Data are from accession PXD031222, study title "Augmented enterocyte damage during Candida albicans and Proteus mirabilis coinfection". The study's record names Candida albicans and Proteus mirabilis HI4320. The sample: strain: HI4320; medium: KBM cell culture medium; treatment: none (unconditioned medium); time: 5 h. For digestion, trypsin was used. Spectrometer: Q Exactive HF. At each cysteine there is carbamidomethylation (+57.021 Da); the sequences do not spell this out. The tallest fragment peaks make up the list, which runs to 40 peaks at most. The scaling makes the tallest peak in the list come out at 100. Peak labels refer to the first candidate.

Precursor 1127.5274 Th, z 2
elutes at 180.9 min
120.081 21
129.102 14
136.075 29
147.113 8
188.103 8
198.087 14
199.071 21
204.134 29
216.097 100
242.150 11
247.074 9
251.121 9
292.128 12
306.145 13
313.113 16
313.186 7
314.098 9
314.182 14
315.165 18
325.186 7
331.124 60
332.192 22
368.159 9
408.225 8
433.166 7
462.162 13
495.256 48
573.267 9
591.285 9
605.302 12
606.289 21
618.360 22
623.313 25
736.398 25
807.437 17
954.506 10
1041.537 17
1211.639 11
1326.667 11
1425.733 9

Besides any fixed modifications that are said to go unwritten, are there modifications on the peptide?
None.

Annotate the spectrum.
147.11  y1
204.13  y2
332.19  y3
495.26  y4
623.31  y5
736.40  y6
807.44  y7
954.51  y8
1041.54  y9
1211.64  y11
1326.67  y12
1425.73  y13
216.10  b2
331.12  b3
462.16  b4
129.10  y1-H2O
314.18  y3-H2O
315.17  y3-NH3
606.29  y5-NH3
198.09  b2-H2O
199.07  b2-NH3
313.11  b3-H2O
314.10  b3-NH3
188.10  a2
242.15  internal LQ
247.07  internal DM
292.13  internal QY
306.15  internal SFA
313.19  internal ALQ
368.16  internal FGY
120.08  imm F
136.08  imm Y

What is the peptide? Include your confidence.
NTDMFGYVDGLSFALQYQGK, 99%